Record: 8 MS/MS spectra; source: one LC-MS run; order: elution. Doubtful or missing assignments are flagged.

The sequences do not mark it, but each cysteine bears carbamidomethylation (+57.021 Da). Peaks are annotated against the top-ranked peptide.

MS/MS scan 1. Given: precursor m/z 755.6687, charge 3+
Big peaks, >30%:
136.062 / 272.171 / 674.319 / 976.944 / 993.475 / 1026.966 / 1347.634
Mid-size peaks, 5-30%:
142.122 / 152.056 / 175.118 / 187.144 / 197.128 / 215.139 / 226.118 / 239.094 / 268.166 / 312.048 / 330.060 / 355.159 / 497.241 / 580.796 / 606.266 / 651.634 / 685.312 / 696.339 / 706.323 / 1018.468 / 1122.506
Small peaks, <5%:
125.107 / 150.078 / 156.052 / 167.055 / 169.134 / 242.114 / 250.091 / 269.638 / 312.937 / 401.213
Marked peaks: {"y1": 175.118, "a2": 187.144, "b2-H2O": 197.128, "b2": 215.139, "internal PQ": 226.118, "b3-H2O": 268.166, "y4²⁺": 269.638, "y2": 272.171, "internal PQE": 355.159, "y3": 401.213, "y9²⁺": 497.241, "y12²⁺": 674.319, "y6": 696.339, "y18-H3PO4²⁺": 976.944, "y9": 993.475, "y10": 1122.506, "y12": 1347.634}
Suggested sequence: LTAS(+79.97)EQAHPQEPAESAHEPR
Conf.: highly likely
Close rivals: -
Modified residues: phosphorylation on S4
Molecular formula: C91H142N29O37P
Error: -0.7 ppm
Bond coverage: 9 of 19
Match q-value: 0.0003
Species: Homo sapiens
Order not shown by the fragments: L1-T2, A3-H8, P9-Q10, P12-E14, S15-A16

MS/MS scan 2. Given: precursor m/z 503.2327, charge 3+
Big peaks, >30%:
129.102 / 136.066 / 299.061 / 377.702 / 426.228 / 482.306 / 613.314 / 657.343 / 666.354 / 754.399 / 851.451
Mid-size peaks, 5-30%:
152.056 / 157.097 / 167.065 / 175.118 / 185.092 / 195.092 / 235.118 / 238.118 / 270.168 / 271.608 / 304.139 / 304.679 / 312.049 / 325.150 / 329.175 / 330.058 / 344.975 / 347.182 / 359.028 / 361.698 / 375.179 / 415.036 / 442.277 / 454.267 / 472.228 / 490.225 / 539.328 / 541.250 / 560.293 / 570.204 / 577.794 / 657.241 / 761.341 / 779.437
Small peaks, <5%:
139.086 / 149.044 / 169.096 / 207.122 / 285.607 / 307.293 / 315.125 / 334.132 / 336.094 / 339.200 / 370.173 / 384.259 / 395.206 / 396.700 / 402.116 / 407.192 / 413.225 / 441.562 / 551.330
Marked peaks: {"a2": 157.097, "internal PA": 169.096, "y1": 175.118, "b2": 185.092, "internal PH-CO": 207.122, "internal PH": 235.118, "b3-H2O": 238.118, "b4-H3PO4": 325.150, "y5²⁺": 329.175, "internal PAS(+79.97)": 336.094, "y6²⁺": 377.702, "internal S(+79.97)PH": 402.116, "y3": 413.225, "y7²⁺": 426.228, "y4": 560.293, "internal PAS(+79.97)PH": 570.204, "y10-H3PO4²⁺": 577.794, "y11-H3PO4²⁺": 613.314, "b6": 657.241, "y5": 657.343, "y6": 754.399, "y7": 851.451}
Suggested sequence: SPAS(+79.97)PHPPPFTHR
Conf.: almost certain
Close rivals: -
Modified residues: phosphorylation on S4
Molecular formula: C65H95N20O20P
Error: -0.4 ppm
Bond coverage: 7 of 12
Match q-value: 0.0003
Species: Homo sapiens
Order not shown by the fragments: S1-P2, A3-H6, T11-H12

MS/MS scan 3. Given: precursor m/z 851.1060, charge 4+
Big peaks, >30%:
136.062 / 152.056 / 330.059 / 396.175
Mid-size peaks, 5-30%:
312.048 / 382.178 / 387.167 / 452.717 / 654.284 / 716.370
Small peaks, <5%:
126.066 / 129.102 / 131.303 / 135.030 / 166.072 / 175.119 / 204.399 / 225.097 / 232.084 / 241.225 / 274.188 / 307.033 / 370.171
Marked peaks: {"y1": 175.119, "b2": 225.097, "y2": 274.188, "b7-H2O²⁺": 387.167, "b7²⁺": 396.175, "b8²⁺": 452.717, "b6": 654.284, "y6": 716.370}
Suggested sequence: HSSDINHLVTQGRES(+79.97)PEGS(+79.97)YTDDANQEVR
Conf.: less likely
Close rivals: HSSDINHLVTQGRES(+79.97)PEGSYT(+79.97)DDANQEVR (less likely); HSSDINHLVTQGRES(+79.97)PEGSY(+79.97)TDDANQEVR (less likely); HSSDINHLVT(+79.97)QGRES(+79.97)PEGSYTDDANQEVR (less likely)
Positional isomers that this scan does not fully resolve.

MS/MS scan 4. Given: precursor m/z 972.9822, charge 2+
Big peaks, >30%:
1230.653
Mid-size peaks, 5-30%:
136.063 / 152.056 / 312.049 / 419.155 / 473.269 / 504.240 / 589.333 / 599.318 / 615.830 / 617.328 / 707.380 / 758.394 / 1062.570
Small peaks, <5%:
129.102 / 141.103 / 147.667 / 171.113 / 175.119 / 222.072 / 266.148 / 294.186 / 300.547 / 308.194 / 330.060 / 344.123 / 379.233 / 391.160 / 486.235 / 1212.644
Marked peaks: {"y1-H2O": 129.102, "internal GL": 171.113, "y4": 473.269, "b5-H3PO4": 504.240, "y12²⁺": 615.830, "b6-H3PO4": 617.328, "y6": 707.380, "y10": 1062.570, "y12-H2O": 1212.644, "y12": 1230.653}
Suggested sequence: IS(+79.97)TYGLPAGGIQPHPQTK
Conf.: about even
Close rivals: IST(+79.97)YGLPAGGIQPHPQTK (less likely)
Positional isomers that this scan does not fully resolve.
Species: Homo sapiens

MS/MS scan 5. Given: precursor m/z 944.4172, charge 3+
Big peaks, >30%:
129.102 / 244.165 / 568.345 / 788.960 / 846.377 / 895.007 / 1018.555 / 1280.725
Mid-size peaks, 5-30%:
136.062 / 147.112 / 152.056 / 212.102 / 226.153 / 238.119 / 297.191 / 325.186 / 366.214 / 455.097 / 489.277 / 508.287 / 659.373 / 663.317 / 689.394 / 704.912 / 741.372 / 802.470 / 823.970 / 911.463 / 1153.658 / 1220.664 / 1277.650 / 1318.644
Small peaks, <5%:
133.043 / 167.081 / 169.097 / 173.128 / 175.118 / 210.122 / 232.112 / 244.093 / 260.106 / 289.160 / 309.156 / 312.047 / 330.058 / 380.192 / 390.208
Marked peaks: {"Imm-C(cam)": 133.043, "y1": 175.118, "y2": 289.160, "y3": 390.208, "y4": 489.277, "y6": 689.394, "y7": 802.470, "y9": 1018.555, "y11": 1277.650}
Suggested sequence: S(+79.97)LDNKGDTDGEDQVCVSEISIVTNR
Conf.: more likely than not
Close rivals: SLDNKGDT(+79.97)DGEDQVCVSEISIVTNR (less likely)
Positional isomers that this scan does not fully resolve.
Species: Homo sapiens

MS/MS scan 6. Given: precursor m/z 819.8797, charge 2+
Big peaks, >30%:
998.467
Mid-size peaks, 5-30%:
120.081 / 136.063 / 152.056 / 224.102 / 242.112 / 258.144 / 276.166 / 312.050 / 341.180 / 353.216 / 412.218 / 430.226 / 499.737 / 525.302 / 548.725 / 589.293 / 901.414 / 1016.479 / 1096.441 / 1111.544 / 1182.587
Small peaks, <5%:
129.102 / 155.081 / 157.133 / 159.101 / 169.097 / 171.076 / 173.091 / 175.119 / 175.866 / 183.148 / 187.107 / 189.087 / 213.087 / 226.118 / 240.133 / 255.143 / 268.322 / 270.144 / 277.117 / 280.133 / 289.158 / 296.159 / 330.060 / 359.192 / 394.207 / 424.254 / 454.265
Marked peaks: {"b2-H2O": 155.081, "internal SV-H2O": 169.097, "internal TS-H2O": 171.076, "b2": 173.091, "y1": 175.119, "internal SV": 187.107, "internal TS": 189.087, "internal SVA-H2O": 240.133, "b3-H2O": 242.112, "internal SVA": 258.144, "y2": 276.166, "b4-H2O": 341.180, "b4": 359.192, "b5-H2O": 412.218, "b5": 430.226, "y9-H3PO4²⁺": 499.737, "b6-H2O": 525.302, "y9²⁺": 548.725, "y5": 589.293, "y8-H3PO4": 901.414, "y9-H3PO4": 998.467, "y9": 1096.441, "y10-H3PO4": 1111.544, "y11-H3PO4": 1182.587}
Suggested sequence: ATSVALPGWS(+79.97)PSETR
Conf.: almost certain
Close rivals: -
Modified residues: phosphorylation on S10
Molecular formula: C68H108N19O26P
Error: -0.1 ppm
Bond coverage: 7 of 14
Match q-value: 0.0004
Species: Homo sapiens
Order not shown by the fragments: A1-T2, S3-V4, P7-S10, P11-E13

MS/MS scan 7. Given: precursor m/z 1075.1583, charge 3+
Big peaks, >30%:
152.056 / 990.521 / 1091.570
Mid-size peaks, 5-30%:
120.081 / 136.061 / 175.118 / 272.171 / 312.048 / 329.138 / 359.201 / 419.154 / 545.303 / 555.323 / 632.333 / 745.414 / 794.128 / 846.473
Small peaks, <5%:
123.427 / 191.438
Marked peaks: {"Imm-F": 120.081, "y1": 175.118, "y2": 272.171, "y3": 359.201, "b4-H3PO4": 419.154, "y5": 545.303, "y6": 632.333, "y7": 745.414, "y8": 846.473, "y10": 990.521, "y11": 1091.570}
Suggested sequence: SS(+79.97)FDSTTAESHSLSGSLTGSLTGSTLSSVSPR
Conf.: less likely
Close rivals: S(+79.97)SFDSTTAESHSLSGSLTGSLTGSTLSSVSPR (less likely); SSFDSTTAESHS(+79.97)LSGSLTGSLTGSTLSSVSPR (less likely); SSFDSTTAES(+79.97)HSLSGSLTGSLTGSTLSSVSPR (less likely)
Positional isomers that this scan does not fully resolve.

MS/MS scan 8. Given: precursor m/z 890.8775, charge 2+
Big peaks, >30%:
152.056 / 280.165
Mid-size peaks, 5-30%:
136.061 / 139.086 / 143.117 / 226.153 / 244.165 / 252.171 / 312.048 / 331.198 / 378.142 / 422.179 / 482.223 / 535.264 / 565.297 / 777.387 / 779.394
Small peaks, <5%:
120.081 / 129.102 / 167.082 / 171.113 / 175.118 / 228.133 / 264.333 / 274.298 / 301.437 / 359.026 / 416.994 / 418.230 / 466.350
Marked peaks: {"Imm-F": 120.081, "y1-H2O": 129.102, "b2-H3PO4": 167.082, "y2-H2O": 226.153, "internal NL": 228.133, "y2": 244.165, "b3-H3PO4": 280.165, "y3": 331.198, "b3": 378.142, "y4": 418.230, "b5-H3PO4": 482.223, "y5": 565.297}
Suggested sequence: S(+79.97)PLSDYMNLDFSSPK
Conf.: almost certain
Close rivals: -
Modified residues: phosphorylation on S1
Molecular formula: C75H114N17O29PS
Error: -1.2 ppm
Bond coverage: 5 of 14
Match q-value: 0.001
Species: Homo sapiens
Order not shown by the fragments: S1-L3, S4-D10, P14-K15

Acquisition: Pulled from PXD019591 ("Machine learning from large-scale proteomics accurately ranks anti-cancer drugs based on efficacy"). Sample organism: Homo sapiens. Sample conditions: material: cancer cell line. For digestion, trypsin was used. Spectrometer: Q Exactive Plus.